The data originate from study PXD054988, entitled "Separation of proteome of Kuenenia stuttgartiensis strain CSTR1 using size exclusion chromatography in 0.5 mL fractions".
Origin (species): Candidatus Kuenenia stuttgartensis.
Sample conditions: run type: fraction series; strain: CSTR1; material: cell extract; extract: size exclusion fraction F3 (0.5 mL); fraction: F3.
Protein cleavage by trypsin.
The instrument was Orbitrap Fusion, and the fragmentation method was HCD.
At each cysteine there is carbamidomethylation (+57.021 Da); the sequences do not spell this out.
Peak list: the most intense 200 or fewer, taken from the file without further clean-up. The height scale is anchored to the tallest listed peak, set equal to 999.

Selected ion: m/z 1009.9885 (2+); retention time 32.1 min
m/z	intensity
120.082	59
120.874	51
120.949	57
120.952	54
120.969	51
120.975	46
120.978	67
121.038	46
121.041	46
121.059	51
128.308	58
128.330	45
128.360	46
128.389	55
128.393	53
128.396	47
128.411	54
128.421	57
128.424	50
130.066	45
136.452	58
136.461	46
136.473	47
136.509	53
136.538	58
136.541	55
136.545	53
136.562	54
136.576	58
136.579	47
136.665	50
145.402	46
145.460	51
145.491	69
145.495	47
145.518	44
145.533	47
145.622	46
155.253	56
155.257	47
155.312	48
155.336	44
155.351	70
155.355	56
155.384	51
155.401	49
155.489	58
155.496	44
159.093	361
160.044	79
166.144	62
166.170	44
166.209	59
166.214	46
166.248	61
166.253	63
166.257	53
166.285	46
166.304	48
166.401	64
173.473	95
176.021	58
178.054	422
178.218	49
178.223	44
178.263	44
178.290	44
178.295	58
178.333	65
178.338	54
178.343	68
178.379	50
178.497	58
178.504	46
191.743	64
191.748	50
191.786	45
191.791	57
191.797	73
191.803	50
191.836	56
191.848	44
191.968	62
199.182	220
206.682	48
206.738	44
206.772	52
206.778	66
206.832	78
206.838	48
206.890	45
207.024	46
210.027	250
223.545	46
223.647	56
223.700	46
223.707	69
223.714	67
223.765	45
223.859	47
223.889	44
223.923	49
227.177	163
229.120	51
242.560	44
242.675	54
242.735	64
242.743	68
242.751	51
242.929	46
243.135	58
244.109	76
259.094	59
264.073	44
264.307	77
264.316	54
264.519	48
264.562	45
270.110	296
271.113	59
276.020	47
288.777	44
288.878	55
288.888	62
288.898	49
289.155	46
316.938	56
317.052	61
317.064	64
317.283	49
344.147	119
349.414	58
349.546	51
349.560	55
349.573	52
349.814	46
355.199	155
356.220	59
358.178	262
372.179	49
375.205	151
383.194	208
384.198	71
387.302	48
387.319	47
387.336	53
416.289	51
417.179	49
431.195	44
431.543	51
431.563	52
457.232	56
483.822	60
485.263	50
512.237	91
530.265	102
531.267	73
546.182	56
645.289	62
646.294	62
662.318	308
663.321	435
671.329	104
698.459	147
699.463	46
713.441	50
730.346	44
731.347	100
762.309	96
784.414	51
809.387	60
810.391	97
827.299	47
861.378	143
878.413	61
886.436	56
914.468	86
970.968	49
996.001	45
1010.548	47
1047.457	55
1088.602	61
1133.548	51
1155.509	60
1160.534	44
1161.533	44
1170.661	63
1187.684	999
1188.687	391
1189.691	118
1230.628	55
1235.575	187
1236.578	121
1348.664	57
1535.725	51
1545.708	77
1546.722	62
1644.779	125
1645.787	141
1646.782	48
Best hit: LLEEGELPDHPADEVWGL (90%)
Molecular formula: C91H135N21O31
Precursor error: -0.4 ppm
Neutral mass: 2017.962 Da
Peptide ends: one end was not made by the enzyme
Residues whose order the peaks leave open: G5-E6, P8-H10, P11-E14, W16-L18
What each peak is:
  159.093 imm W
  199.182 a2
  227.177 b2
  356.220 b3
  375.205 y3
  485.263 b4
  671.329 b6
  730.346 y13-H2O^2
  784.414 b7
  886.436 y8
  1133.548 b10
  1235.575 y11
  1236.578 y11 13C
  1348.664 y12
  1545.708 b14
  1546.722 b14 13C
  1644.779 b15
  1645.787 b15 13C
  1646.782 b15 13C2